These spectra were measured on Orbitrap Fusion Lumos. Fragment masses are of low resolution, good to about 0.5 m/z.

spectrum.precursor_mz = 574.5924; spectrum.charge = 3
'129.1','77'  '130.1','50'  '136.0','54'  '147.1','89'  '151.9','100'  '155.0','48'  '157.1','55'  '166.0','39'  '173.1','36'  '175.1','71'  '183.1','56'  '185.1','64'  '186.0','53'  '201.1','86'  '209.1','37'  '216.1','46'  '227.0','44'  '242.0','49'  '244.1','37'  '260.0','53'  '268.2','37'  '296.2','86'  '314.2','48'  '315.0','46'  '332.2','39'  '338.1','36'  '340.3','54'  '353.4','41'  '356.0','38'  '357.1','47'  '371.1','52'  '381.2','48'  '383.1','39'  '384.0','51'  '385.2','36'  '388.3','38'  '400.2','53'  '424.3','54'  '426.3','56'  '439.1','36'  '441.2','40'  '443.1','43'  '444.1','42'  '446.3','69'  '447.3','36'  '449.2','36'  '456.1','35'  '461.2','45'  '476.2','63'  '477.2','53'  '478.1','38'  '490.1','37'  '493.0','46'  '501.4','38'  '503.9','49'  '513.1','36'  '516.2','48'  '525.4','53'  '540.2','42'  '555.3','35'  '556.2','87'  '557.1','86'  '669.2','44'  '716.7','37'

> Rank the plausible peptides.
#1 EAIQAPSEENES[Phospho]PLK: 95%

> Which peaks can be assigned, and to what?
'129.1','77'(unassigned)  '130.1','50'(unassigned)  '136.0','54'(unassigned)  '147.1','89'(y1)  '151.9','100'(unassigned)  '155.0','48'(unassigned)  '157.1','55'(unassigned)  '166.0','39'(unassigned)  '173.1','36'(a2)  '175.1','71'(unassigned)  '183.1','56'(unassigned)  '185.1','64'(unassigned)  '186.0','53'(unassigned)  '201.1','86'(b2)  '209.1','37'(unassigned)  '216.1','46'(unassigned)  '227.0','44'(unassigned)  '242.0','49'(unassigned)  '244.1','37'(unassigned)  '260.0','53'(y2)  '268.2','37'(unassigned)  '296.2','86'(unassigned)  '314.2','48'(b3)  '315.0','46'(unassigned)  '332.2','39'(unassigned)  '338.1','36'(unassigned)  '340.3','54'(unassigned)  '353.4','41'(unassigned)  '356.0','38'(unassigned)  '357.1','47'(y3)  '371.1','52'(unassigned)  '381.2','48'(unassigned)  '383.1','39'(unassigned)  '384.0','51'(unassigned)  '385.2','36'(unassigned)  '388.3','38'(unassigned)  '400.2','53'(unassigned)  '424.3','54'(unassigned)  '426.3','56'(unassigned)  '439.1','36'(unassigned)  '441.2','40'(unassigned)  '443.1','43'(unassigned)  '444.1','42'(unassigned)  '446.3','69'(unassigned)  '447.3','36'(unassigned)  '449.2','36'(unassigned)  '456.1','35'(unassigned)  '461.2','45'(unassigned)  '476.2','63'(unassigned)  '477.2','53'(unassigned)  '478.1','38'(unassigned)  '490.1','37'(unassigned)  '493.0','46'(unassigned)  '501.4','38'(unassigned)  '503.9','49'(unassigned)  '513.1','36'(y8(2+) or b5)  '516.2','48'(unassigned)  '525.4','53'(unassigned)  '540.2','42'(unassigned)  '555.3','35'(unassigned)  '556.2','87'(unassigned)  '557.1','86'(unassigned)  '669.2','44'(unassigned)  '716.7','37'(unassigned)

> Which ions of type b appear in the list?
b2 and b3.